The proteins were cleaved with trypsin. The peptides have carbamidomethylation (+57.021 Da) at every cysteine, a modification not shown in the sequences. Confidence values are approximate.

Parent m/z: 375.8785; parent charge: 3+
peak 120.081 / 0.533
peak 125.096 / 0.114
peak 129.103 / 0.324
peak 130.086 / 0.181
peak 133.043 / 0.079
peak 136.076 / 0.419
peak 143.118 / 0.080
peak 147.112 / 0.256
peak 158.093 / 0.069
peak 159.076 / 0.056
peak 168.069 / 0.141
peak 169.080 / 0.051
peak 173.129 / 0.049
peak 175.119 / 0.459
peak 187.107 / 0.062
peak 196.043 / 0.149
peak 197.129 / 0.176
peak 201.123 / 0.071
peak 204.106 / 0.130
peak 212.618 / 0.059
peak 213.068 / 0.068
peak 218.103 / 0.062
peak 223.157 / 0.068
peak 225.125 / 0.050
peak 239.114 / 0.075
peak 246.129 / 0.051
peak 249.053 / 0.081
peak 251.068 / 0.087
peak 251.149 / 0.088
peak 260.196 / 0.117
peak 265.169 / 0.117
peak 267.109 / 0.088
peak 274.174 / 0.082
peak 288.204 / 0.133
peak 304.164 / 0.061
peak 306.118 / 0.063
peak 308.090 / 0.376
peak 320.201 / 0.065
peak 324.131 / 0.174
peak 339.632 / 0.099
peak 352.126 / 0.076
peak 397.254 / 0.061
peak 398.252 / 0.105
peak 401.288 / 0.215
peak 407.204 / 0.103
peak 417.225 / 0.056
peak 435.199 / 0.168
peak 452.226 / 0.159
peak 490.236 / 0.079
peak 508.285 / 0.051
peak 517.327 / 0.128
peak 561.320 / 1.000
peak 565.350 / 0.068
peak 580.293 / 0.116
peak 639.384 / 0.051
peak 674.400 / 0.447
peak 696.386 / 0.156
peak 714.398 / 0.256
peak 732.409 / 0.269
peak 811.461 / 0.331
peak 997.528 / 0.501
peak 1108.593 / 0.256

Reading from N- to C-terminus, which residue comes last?
R, arginine.

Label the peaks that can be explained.
y4	561.320
y8	997.528
y1	175.119
y5	674.400
y6	811.461
y3	401.288
int. GEH	324.131
b4-NH3	435.199
b4	452.226
y2	288.204
immonium C(cam)	133.043
y1-NH3	158.093
int. GEH-H2O	306.118
b4-NH3^2+	218.103

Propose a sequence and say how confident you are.
- KGEHICLIR 99%

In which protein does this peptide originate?
Vinexin (SORBS3, O60504), residues 477 to 485.

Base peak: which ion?
The peak at m/z 561.320 is assigned to y4, which represents the last 4 residues (CLIR), charge 1+.